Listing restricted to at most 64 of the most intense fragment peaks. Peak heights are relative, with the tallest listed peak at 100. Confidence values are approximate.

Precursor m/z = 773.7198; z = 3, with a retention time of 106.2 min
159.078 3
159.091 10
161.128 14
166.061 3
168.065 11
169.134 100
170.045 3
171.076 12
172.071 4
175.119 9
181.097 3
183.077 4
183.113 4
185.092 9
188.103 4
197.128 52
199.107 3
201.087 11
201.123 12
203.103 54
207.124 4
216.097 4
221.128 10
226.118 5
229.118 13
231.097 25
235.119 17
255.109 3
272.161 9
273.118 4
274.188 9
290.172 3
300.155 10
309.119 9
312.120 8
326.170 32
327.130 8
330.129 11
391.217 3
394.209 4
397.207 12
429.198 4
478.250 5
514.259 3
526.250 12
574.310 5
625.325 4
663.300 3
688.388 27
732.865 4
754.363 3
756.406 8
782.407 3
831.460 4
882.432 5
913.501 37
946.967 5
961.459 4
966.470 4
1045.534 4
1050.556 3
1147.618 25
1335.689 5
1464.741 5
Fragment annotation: y2 +E(me)K (290.172), y3 +T (391.217), y4 +S (478.250), y6 +PL (688.388), y8 +PQ (913.501), y9 +H (1050.556), y10 +P (1147.618), y10²⁺ (574.310), y12 +ST (1335.689), y13 +E (1464.741), y13²⁺ (732.865), y14²⁺ +V (782.407), y16²⁺ +AE (882.432), y17²⁺ +E (946.967), b2 +TE (231.097), y2-H2O (272.161), a2 (203.103), a3 (300.155), int EAE-H2O (312.120), int EPV (326.170), int EAE (330.129), int PVEA (397.207), int VEAE (429.198), int PVEAE (526.250)
Suggested sequence: TEPVEAEVESTPHPQPLSTE(me)K
How sure: 50%
Competing matches: TEPVEAEVESTPHPQPLSTEK(me) [35%]
Neutral mass: 2318.138 Da

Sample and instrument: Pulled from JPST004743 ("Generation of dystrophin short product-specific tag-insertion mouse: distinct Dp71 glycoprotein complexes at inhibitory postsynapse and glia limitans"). Sample: Mus musculus. The digesting enzyme was trypsin. For these measurements the instrument was Q Exactive and fragmentation was done by HCD.